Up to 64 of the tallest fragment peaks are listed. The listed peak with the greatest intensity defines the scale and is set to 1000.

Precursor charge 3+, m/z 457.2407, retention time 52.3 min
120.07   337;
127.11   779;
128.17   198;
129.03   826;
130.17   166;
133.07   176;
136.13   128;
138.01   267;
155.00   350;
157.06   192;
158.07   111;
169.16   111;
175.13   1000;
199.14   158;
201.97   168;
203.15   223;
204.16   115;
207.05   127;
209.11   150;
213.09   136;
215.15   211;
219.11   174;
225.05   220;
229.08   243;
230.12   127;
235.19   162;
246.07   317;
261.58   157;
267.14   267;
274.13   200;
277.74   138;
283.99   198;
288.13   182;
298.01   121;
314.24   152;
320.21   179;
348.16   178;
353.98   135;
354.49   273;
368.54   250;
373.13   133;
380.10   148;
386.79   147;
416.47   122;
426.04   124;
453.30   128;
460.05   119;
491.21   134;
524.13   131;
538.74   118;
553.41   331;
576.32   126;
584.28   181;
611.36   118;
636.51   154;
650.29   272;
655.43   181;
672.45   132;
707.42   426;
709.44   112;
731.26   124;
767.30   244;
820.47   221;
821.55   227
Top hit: AMAM(ox)ELGPHKIR (more likely than not); else AM(ox)AMELGPHKIR (less likely)
Positional isomers that this scan does not fully resolve.
Labelled peaks under the best match: y_1-18 at 157.06; y_1 at 175.13; b_2 at 203.15; a_3 at 246.07; b_3 at 274.13; y_2 at 288.13; y_6(2+) at 354.49; y_4 at 553.41; y_10(2+) at 584.28; y_11(2+) or y_5 at 650.29; y_6 at 707.42; y_7 at 820.47

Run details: The specimen is from Mus musculus. Cleaved with trypsin. Fragment masses are of low resolution, good to about 0.5 m/z.